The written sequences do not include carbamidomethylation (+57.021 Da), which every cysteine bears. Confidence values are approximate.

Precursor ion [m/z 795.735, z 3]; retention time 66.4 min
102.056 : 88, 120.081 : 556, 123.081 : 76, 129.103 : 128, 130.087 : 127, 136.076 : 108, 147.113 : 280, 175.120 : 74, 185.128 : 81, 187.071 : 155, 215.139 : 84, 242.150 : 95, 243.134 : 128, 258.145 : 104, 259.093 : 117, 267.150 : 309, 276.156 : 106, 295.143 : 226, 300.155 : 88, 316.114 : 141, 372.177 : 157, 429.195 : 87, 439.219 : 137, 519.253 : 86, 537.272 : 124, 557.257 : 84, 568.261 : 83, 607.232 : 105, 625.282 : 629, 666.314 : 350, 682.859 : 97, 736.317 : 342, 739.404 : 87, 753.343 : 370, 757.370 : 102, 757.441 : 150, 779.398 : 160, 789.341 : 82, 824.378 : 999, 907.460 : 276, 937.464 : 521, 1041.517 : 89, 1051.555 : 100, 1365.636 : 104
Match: FFLEEIQLGEELLAQGEYEK
Posterior probability: 99%
Modifications: none; Theoretical neutral mass: 2384.1788 Da; Matched intensity: 84%; Bonds covered: 13 of 19; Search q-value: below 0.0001; Organism: Homo sapiens; Measured neutral mass: 2384.183 Da; Order not fixed by the main ion series: L3-E4, L8-L12
Labelled peaks:
imm E	102.056
imm F	120.081
y1-H2O	129.103
y1-NH3	130.087
imm Y	136.076
y1	147.113
int. LA	185.128
int. GE	187.071
int. LE-CO	215.139
int. IQ	242.150
int. LE	243.134
y2-H2O	258.145
int. EE	259.093
a2	267.150
y2	276.156
b2	295.143
int. LGE	300.155
int. GEE	316.114
int. LEE	372.177
y3	439.219
b4	537.272
y4	568.261
y5	625.282
b5	666.314
y6-NH3	736.317
y6	753.343
b6	779.398
y7	824.378
b7	907.460
y8	937.464

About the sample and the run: Sample conditions: material: SDS-PAGE gel band of immunoprecipitate; treatment: immunoprecipitation with monoclonal antibody; extract: antibody pull-down, in-gel digest. Digestion: trypsin. How were the ions fragmented? By HCD.